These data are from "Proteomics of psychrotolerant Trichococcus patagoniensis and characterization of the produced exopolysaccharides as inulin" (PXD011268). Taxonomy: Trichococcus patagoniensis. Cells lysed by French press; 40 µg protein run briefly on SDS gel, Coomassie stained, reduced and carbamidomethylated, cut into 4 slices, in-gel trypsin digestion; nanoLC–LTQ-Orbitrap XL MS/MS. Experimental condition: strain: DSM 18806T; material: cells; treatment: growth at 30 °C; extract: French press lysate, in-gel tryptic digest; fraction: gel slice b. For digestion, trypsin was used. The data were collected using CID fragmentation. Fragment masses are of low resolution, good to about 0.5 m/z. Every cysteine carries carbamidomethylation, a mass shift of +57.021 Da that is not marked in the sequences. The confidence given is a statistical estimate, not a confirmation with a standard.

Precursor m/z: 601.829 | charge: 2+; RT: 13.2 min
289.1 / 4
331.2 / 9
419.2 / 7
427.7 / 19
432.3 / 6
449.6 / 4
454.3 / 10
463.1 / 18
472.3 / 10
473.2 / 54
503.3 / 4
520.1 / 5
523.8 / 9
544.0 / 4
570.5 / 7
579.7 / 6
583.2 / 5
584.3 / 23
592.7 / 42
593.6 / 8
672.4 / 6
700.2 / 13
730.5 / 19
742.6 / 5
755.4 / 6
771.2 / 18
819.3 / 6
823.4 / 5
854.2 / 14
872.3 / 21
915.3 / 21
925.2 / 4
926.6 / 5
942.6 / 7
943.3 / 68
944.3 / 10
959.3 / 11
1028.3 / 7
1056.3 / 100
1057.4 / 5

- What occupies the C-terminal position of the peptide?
  Residue: lysine (K).

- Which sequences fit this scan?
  {"SRNDQVATALK": "99%"}

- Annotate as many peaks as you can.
  331.2 y3, 427.7 b8-H2O++, 432.3 y4, 472.3 b9++, 473.2 b4, 503.3 y5, 583.2 b5-H2O, 584.3 y6-H2O, 592.7 precursor-H2O++, 700.2 b6, 730.5 y7, 771.2 b7, 854.2 b8-H2O, 872.3 b8, 943.3 b9, 944.3 b9 M+1, 959.3 y9, 1056.3 b10, 1057.4 b10 M+1

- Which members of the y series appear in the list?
  y3, y4, y5, y7 and y9.

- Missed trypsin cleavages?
  Missed cleavage count: 1; located after R2.

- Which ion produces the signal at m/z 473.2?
  m/z 473.2 is due to b4, that is, the first 4 residues (SRND), charge 1+.

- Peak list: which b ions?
  b4, b6, b7, b8, b9 and b10.